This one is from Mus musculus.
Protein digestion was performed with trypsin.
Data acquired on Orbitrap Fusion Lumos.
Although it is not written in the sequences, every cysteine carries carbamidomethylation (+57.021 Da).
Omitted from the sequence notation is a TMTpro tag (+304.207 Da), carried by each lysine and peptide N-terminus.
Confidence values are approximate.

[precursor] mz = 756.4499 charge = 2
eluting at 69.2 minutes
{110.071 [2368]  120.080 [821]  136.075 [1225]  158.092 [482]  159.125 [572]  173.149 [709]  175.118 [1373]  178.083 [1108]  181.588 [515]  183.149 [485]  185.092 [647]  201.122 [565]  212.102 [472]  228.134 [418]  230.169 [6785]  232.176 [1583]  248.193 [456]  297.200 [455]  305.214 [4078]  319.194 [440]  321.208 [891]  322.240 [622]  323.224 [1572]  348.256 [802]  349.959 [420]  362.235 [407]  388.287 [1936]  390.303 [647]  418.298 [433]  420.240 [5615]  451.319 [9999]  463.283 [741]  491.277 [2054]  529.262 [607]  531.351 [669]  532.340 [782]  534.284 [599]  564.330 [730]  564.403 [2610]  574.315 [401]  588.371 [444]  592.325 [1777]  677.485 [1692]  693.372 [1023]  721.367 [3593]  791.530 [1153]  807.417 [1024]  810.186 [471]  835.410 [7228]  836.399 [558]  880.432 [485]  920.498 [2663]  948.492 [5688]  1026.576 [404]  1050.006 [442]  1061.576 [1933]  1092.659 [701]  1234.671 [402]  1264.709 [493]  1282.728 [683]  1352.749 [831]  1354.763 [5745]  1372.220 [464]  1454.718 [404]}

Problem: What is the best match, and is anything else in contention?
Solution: DATENLIK (confident)

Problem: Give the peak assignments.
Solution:
| m/z | ion |
|---|---|
| 228.134 | int NL |
| 305.214 | intact tag |
| 420.240 | b1 |
| 451.319 | y1 |
| 463.283 | a2 |
| 491.277 | b2 |
| 564.330 | a3 |
| 564.403 | y2 |
| 574.315 | b3-H2O |
| 592.325 | b3 |
| 677.485 | y3 |
| 693.372 | a4 |
| 721.367 | b4 |
| 791.530 | y4 |
| 807.417 | a5 |
| 835.410 | b5 |
| 920.498 | a6 |
| 948.492 | b6 |
| 1061.576 | b7 |
| 1092.659 | y7 |

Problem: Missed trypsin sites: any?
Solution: None.

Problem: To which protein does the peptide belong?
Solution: Testis-expressed protein 10 (Tex10, Q3URQ0), residues 496 to 503.